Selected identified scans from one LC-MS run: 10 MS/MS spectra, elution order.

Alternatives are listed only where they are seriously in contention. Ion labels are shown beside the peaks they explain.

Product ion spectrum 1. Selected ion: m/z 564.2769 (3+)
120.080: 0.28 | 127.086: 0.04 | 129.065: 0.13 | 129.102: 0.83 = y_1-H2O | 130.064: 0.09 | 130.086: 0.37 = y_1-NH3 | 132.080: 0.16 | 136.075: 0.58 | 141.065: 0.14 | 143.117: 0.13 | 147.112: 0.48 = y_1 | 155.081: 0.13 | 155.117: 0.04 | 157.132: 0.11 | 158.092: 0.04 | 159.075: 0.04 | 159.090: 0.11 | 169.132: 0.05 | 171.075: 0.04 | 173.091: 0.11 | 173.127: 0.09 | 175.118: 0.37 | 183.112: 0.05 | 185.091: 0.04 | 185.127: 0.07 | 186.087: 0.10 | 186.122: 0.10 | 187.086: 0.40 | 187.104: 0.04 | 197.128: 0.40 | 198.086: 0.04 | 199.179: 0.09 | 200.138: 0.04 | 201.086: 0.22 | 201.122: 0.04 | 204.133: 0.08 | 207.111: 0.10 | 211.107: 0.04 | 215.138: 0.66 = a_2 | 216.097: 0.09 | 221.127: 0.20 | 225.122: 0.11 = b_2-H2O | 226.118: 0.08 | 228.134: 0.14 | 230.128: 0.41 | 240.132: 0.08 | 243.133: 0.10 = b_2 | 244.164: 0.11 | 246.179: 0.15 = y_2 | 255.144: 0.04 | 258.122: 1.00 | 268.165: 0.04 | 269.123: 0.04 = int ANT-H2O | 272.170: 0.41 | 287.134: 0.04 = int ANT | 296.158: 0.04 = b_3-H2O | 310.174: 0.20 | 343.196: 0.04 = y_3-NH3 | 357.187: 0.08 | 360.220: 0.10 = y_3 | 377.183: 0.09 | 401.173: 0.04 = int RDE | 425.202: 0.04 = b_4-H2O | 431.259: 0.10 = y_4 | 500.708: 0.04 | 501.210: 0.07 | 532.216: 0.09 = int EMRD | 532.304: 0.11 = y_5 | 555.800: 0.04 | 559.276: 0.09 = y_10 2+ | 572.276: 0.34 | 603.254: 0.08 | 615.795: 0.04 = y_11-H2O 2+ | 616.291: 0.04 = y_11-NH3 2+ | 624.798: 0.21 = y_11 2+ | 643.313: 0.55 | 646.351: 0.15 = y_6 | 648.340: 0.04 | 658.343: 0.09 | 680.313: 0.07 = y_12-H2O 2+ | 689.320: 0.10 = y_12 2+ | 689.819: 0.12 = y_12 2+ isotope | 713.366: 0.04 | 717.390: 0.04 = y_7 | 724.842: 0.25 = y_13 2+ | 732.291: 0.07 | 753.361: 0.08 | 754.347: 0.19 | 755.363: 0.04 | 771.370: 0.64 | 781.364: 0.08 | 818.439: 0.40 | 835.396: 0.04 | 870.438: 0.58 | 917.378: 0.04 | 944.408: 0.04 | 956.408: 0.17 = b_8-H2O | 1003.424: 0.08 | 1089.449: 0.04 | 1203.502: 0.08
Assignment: ELAEMRDEANTANVK
Conf.: strong
Monoisotopic mass: 1689.7992 Da | Bond coverage: 11 of 14 | Protein's organism: Phaeodactylum tricornutum | Order not fixed by the main ion series: E1-L2, R6-E8

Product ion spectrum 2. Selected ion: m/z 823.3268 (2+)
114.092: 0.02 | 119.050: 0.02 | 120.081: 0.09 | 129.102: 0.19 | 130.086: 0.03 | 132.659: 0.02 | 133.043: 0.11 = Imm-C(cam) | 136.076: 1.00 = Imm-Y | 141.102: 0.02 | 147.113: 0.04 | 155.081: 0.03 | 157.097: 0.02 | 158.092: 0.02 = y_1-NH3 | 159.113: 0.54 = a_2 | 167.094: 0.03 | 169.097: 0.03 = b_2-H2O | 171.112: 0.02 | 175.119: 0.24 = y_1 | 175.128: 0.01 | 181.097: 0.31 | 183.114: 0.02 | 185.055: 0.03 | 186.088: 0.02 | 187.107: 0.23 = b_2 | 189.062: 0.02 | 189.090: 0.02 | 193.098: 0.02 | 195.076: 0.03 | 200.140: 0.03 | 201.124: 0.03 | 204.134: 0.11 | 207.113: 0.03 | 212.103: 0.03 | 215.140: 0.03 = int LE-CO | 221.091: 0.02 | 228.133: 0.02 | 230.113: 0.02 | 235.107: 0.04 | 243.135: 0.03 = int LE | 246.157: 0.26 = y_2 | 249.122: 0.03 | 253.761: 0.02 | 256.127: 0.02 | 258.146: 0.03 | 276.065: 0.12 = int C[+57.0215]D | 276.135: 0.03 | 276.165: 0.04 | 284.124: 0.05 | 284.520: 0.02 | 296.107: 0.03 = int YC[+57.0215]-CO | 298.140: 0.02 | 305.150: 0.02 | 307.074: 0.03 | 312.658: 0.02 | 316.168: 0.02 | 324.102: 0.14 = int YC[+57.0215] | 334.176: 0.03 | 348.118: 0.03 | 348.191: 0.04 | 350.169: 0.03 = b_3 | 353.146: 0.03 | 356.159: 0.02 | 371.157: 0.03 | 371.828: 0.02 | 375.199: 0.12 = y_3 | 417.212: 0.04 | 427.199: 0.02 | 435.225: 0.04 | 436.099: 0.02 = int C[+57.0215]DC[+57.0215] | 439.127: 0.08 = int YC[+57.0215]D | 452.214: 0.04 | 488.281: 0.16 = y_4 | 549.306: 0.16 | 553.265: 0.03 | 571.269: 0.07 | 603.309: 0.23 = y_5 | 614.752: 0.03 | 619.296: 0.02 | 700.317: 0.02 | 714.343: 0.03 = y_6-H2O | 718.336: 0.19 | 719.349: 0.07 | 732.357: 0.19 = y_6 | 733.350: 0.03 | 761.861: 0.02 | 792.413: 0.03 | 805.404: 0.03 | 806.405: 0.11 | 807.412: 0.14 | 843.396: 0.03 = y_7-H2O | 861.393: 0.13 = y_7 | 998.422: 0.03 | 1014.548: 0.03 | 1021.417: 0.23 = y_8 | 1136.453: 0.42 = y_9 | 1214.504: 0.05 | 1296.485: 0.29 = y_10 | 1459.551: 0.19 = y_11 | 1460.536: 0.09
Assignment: SVYC[+57.0215]DC[+57.0215]EEDLEAR
Conf.: very strong
Monoisotopic mass: 1644.6396 Da | Bond coverage: 11 of 12 | Protein's organism: Phaeodactylum tricornutum | Order not fixed by the main ion series: S1-V2

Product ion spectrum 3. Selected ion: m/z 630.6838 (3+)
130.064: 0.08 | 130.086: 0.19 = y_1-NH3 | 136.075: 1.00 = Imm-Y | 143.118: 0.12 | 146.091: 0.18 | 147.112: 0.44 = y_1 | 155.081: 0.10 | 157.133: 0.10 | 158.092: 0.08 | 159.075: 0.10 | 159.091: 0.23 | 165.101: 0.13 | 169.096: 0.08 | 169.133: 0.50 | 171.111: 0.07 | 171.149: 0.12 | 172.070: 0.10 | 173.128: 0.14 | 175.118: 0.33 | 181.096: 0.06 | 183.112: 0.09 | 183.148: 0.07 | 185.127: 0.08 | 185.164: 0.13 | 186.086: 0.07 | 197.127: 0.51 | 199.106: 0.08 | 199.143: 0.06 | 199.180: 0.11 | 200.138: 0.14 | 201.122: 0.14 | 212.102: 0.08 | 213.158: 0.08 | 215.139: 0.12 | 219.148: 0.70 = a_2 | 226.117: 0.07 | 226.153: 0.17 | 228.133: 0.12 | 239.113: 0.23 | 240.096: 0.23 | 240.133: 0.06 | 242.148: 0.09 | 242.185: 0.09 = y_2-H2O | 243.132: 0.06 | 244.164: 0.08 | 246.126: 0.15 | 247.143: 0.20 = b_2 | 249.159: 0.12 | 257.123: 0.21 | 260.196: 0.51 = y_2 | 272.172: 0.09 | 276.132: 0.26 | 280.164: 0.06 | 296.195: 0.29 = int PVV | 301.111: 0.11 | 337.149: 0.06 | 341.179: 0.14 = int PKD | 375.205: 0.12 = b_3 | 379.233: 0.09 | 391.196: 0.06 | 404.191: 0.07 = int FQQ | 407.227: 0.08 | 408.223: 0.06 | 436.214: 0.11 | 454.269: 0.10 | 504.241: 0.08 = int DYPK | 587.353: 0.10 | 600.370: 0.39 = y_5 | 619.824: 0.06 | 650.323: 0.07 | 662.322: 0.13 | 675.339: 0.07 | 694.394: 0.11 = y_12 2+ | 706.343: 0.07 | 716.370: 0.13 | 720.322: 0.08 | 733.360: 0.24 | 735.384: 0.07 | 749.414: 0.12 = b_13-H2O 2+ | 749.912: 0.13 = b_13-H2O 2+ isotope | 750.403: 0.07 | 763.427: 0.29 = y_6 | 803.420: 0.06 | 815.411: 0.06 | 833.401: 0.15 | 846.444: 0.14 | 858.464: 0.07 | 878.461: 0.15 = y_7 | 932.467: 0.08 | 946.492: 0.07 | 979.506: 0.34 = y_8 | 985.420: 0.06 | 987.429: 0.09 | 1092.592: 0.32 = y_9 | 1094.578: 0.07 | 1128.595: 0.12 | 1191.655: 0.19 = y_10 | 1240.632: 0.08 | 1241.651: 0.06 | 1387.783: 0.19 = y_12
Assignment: VFQQPVVLTDYPKDIK
Conf.: very strong
Monoisotopic mass: 1889.0299 Da | Bond coverage: 11 of 15 | Protein's organism: Phaeodactylum tricornutum | Order not fixed by the main ion series: V1-F2, P5-V6, P12-D14

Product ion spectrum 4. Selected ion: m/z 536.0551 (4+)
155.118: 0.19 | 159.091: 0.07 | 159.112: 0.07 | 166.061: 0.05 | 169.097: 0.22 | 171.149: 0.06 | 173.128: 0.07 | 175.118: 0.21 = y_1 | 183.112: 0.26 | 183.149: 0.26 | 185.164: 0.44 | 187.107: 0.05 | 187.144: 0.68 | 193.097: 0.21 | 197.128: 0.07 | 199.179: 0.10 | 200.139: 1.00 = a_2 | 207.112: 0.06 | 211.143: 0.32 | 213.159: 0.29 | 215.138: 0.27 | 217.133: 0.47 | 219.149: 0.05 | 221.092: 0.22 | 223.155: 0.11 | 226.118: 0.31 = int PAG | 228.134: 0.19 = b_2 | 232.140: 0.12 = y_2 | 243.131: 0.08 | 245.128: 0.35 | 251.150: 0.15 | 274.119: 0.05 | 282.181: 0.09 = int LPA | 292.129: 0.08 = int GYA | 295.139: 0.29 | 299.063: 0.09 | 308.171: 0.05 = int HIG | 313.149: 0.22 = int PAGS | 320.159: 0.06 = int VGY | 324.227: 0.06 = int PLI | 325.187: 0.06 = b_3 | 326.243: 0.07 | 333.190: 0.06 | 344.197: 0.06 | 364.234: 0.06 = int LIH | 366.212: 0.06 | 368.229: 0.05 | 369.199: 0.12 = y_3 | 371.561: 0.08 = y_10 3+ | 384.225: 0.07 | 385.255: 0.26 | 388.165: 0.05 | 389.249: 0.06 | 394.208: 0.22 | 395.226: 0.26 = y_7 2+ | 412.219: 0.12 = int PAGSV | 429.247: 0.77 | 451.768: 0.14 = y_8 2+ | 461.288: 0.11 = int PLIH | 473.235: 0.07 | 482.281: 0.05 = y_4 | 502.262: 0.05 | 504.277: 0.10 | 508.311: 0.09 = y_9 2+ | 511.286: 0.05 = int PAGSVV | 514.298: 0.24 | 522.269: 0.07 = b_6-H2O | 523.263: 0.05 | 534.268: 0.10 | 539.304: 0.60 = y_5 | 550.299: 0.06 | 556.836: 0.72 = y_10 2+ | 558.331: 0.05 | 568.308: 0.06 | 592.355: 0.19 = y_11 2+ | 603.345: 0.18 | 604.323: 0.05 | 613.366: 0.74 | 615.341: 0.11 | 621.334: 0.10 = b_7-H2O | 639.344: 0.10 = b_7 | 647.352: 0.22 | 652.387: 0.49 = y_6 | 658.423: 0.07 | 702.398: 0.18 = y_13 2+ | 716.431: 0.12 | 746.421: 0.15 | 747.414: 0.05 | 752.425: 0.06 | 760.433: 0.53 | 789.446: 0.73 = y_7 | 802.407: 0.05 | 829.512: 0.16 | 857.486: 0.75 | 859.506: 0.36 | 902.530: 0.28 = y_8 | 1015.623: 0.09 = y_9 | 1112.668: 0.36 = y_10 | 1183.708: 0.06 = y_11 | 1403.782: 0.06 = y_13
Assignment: NLPAGSVVGYAPLIHIGLHGR
Conf.: very strong
Monoisotopic mass: 2140.1905 Da | Bond coverage: 15 of 20 | Order not fixed by the main ion series: N1-L2, A4-V7, G9-Y10
Looks chimeric with: LVLVLC[+57.0215]NLK, 2+, precursor 536.33. Ions: b_2 at 213.159, b_3 at 326.243, y_4 at 534.268, y_5 at 647.352, y_6 at 746.421, y_7 at 859.506

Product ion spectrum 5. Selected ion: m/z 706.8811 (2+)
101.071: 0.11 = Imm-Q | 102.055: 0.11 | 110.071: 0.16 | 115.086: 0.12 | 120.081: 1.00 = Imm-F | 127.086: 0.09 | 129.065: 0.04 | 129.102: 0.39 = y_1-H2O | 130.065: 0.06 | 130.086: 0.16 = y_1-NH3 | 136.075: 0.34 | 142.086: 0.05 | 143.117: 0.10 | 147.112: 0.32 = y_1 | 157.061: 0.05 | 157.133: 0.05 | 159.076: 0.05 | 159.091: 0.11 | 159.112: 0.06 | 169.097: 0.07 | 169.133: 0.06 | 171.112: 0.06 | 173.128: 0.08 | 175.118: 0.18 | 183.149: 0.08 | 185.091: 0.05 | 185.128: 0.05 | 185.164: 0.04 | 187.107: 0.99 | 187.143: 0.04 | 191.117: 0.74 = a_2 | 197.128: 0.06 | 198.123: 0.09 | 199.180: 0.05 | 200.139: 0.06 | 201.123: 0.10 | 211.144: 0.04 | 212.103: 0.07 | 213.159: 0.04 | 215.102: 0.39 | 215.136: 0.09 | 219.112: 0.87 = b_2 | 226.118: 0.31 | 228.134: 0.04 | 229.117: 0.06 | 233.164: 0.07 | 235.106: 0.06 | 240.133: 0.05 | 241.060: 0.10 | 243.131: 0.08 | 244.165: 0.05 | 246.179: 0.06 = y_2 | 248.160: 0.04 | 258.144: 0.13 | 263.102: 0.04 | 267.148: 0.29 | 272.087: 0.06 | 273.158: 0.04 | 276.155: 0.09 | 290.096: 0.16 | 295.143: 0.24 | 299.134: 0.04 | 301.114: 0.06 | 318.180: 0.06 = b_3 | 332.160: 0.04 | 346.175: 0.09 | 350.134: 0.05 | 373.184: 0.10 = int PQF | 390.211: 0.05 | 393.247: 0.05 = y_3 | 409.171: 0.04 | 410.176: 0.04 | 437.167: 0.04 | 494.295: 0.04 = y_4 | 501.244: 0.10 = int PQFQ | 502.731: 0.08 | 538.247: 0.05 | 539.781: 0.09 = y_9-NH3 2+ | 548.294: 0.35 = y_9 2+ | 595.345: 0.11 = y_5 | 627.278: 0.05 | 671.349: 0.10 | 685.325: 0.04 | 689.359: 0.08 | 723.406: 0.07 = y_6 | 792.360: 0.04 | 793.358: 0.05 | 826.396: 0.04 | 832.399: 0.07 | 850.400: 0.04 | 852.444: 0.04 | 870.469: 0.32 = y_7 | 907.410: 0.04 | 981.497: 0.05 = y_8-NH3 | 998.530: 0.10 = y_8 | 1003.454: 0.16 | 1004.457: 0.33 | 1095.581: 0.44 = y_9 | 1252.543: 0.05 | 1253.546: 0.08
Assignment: AFVPQFQTTFVK
Conf.: very strong
Monoisotopic mass: 1411.7500 Da | Bond coverage: 10 of 11 | Protein's organism: Phaeodactylum tricornutum | Order not fixed by the main ion series: A1-F2

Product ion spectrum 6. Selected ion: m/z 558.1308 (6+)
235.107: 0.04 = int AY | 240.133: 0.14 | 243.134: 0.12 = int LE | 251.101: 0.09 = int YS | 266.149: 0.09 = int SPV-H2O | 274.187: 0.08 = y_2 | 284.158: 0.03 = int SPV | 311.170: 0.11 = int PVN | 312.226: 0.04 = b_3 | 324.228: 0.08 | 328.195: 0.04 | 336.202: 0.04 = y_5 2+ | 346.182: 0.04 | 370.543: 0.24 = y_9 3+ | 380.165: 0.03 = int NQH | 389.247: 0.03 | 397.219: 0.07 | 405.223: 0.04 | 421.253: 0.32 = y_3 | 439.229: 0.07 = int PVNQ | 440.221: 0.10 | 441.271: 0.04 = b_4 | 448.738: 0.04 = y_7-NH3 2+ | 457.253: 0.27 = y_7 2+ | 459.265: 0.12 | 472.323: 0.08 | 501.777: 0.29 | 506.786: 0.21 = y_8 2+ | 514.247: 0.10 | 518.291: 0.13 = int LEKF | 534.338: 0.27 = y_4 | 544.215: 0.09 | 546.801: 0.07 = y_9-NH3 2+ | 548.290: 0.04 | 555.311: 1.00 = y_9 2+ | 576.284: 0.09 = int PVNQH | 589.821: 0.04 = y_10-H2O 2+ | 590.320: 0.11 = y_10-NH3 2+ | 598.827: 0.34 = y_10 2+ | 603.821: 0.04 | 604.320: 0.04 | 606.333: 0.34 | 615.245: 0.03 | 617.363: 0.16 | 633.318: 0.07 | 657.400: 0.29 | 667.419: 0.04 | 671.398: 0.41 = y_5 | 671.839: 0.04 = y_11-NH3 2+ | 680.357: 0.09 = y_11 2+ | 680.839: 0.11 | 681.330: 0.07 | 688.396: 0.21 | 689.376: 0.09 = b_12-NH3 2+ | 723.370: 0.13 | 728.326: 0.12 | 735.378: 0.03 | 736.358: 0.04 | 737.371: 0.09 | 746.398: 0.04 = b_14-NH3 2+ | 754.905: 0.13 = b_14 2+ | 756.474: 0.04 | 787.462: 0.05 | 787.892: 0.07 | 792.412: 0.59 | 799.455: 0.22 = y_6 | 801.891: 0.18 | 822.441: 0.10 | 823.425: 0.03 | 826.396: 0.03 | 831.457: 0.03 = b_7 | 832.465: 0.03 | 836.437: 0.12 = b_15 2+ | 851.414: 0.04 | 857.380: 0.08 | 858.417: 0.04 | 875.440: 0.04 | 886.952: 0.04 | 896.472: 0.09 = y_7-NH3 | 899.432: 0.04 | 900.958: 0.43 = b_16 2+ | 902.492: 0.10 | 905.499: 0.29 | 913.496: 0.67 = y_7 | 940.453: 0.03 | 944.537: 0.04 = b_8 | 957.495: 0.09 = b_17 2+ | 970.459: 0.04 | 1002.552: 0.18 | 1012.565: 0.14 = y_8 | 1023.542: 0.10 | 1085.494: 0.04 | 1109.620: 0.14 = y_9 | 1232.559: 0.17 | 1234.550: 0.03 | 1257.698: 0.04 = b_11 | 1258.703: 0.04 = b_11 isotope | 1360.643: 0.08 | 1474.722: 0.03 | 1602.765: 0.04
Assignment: VVLEKFDIELAHGGYELAYSPVNQHIFVR
Conf.: very strong
Monoisotopic mass: 3342.7401 Da | Bond coverage: 19 of 28 | Protein's organism: Phaeodactylum tricornutum | Order not fixed by the main ion series: V1-L3, K5-D7, E9-A11, H12-G14, V28-R29

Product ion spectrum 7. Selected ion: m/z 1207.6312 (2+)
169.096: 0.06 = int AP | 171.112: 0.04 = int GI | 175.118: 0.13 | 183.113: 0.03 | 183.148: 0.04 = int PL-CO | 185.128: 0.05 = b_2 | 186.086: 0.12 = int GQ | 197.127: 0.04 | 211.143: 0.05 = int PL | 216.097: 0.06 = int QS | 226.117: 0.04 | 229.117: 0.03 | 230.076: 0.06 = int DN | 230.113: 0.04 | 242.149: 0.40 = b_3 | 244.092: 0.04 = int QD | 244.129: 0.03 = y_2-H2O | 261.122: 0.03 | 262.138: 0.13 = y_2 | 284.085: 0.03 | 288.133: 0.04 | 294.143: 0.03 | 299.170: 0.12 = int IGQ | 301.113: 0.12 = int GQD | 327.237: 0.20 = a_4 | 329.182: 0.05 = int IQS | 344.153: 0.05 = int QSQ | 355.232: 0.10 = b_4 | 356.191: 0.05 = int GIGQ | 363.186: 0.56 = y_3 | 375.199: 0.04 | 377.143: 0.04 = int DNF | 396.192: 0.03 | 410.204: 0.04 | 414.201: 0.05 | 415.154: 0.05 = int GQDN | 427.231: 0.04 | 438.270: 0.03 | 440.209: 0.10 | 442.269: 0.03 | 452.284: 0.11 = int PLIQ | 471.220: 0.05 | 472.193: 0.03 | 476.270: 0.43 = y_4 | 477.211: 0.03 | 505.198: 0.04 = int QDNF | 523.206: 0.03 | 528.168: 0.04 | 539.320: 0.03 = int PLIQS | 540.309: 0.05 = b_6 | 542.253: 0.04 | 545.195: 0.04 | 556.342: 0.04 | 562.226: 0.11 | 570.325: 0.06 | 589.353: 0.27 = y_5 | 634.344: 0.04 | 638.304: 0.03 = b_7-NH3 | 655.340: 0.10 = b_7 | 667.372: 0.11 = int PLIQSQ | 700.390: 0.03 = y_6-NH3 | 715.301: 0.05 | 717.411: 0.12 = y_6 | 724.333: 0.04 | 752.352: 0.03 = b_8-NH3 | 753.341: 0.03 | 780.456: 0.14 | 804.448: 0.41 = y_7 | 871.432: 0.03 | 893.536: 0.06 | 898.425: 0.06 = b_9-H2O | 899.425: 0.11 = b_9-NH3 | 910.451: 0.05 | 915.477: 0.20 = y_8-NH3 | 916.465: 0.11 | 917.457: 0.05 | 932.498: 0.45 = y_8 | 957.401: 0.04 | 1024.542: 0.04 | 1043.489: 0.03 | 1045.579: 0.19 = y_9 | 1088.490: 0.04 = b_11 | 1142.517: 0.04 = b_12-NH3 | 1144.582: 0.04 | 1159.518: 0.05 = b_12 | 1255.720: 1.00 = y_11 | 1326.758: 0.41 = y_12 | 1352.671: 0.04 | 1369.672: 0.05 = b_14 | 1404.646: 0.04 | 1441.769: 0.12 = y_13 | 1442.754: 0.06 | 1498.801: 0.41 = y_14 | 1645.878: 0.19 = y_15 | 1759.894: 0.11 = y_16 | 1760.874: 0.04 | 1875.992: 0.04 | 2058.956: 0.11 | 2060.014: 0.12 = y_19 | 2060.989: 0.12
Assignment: LAGIGQDNFGDAPLIQSQIITDK
Conf.: very strong
Monoisotopic mass: 2413.2489 Da | Bond coverage: 18 of 22 | Protein's organism: Phaeodactylum tricornutum | Order not fixed by the main ion series: L1-A2, G5-Q6, P13-L14, D22-K23

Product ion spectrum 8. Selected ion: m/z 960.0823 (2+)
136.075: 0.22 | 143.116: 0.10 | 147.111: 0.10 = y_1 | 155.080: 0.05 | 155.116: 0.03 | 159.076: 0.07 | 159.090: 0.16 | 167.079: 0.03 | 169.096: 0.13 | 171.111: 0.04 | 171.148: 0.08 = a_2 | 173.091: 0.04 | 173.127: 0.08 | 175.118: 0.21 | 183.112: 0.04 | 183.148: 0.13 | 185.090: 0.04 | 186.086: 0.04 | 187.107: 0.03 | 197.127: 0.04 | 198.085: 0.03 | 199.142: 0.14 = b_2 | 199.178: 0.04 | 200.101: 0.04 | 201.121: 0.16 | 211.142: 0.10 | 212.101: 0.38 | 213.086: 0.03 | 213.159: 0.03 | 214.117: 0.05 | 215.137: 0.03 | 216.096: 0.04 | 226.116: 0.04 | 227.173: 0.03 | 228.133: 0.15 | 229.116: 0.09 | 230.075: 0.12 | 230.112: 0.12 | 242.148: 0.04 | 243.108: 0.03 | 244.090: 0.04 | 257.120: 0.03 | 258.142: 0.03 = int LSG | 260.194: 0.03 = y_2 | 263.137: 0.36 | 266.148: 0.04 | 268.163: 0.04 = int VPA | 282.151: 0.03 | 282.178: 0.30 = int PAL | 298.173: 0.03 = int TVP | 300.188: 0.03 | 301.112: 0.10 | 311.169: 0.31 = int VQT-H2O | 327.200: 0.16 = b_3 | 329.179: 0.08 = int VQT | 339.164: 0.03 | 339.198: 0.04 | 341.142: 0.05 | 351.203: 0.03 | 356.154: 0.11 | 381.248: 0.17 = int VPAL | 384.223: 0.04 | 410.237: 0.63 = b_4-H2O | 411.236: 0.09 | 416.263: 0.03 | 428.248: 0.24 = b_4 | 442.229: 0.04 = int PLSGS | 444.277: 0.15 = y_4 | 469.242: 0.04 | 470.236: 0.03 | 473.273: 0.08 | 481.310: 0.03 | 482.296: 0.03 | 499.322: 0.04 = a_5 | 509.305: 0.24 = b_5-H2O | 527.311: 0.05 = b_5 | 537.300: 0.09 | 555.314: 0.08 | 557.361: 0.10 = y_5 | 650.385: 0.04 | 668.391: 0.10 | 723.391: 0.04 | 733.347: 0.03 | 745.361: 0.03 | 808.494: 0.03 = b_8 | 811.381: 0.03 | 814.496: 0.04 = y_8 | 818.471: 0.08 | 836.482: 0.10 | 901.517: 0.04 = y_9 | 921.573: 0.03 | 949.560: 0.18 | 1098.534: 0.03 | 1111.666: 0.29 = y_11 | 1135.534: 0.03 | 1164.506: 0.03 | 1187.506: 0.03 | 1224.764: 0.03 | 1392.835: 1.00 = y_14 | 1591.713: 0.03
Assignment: VVQTVPALPLSGSILPSIK
Conf.: very strong
Monoisotopic mass: 1918.1503 Da | Bond coverage: 11 of 18 | Protein's organism: Phaeodactylum tricornutum | Order not fixed by the main ion series: P6-L8, P9-L10, G12-I14, P16-S17

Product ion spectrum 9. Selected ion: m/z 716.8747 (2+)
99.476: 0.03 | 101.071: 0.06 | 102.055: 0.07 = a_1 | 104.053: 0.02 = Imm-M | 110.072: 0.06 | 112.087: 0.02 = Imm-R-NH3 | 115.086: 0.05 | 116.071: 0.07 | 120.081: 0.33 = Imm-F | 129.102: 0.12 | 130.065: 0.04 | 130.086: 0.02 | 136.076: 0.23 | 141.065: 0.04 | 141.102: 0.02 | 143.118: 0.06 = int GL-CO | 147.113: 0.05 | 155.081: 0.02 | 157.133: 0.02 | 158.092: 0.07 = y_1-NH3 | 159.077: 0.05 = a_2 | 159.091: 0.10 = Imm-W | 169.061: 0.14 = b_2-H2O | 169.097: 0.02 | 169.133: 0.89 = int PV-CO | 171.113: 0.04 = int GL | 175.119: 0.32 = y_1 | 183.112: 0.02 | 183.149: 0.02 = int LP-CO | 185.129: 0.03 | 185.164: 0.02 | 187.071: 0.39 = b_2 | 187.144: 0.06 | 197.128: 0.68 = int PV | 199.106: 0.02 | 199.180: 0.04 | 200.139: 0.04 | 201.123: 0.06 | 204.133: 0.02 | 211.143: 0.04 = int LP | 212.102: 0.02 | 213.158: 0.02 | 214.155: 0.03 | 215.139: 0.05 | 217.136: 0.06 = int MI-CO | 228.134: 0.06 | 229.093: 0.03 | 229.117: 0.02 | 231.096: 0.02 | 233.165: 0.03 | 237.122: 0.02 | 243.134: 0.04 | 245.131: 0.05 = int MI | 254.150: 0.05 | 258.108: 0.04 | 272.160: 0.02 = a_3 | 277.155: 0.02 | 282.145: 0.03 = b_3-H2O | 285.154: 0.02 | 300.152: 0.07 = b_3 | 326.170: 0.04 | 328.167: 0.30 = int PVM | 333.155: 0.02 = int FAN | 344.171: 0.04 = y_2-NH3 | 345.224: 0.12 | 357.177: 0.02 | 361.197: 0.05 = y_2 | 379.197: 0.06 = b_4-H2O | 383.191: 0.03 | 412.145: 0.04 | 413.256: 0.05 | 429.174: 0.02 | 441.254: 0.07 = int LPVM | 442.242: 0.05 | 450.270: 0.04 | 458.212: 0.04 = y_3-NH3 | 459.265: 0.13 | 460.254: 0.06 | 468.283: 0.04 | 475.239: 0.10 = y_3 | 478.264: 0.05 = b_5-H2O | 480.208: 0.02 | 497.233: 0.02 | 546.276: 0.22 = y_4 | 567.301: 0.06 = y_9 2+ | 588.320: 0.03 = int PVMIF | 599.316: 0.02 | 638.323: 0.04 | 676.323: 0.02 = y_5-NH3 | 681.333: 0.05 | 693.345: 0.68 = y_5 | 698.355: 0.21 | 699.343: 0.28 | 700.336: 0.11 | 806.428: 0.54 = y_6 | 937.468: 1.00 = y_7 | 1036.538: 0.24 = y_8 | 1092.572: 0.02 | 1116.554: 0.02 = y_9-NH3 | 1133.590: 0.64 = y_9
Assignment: EGLPVMIFANWR
Conf.: very strong
Monoisotopic mass: 1431.7333 Da | Bond coverage: 10 of 11 | Protein's organism: Phaeodactylum tricornutum | Order not fixed by the main ion series: E1-G2

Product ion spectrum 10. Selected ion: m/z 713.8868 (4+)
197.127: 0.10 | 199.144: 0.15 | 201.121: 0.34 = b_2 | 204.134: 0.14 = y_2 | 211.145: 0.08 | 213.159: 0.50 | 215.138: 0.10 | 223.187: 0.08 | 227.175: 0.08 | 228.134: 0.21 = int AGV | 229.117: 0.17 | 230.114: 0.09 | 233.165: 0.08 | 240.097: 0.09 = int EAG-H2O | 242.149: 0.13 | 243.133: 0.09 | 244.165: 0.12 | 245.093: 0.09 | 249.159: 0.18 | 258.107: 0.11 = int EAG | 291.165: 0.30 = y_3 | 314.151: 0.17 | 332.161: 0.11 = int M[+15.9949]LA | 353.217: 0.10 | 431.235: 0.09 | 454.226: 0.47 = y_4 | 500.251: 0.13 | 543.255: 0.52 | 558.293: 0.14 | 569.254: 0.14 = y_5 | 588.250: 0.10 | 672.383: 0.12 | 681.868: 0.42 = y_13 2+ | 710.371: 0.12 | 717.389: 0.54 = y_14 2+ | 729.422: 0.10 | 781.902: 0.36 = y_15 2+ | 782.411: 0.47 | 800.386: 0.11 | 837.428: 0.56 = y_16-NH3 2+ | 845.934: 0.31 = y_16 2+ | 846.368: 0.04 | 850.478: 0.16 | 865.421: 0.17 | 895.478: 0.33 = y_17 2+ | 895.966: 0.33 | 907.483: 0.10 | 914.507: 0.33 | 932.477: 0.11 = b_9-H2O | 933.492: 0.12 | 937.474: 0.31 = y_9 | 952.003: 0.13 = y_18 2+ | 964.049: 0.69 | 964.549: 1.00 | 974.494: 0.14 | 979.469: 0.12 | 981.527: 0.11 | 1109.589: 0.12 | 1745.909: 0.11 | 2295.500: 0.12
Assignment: ISM[+15.9949]LAVVGYLVQEAGVRLPGTIDYSGK
Conf.: strong
Monoisotopic mass: 2851.5154 Da | Bond coverage: 12 of 26 | Order not fixed by the main ion series: I1-S2, M3-Y9, G15-L18, P19-I22, G26-K27

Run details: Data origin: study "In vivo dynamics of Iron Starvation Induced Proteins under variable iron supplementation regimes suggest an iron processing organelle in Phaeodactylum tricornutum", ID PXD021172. The sample was sourced from Phaeodactylum tricornutum. Experimental condition: material: cells. The enzyme used for digestion was trypsin. Recorded on Q Exactive Plus.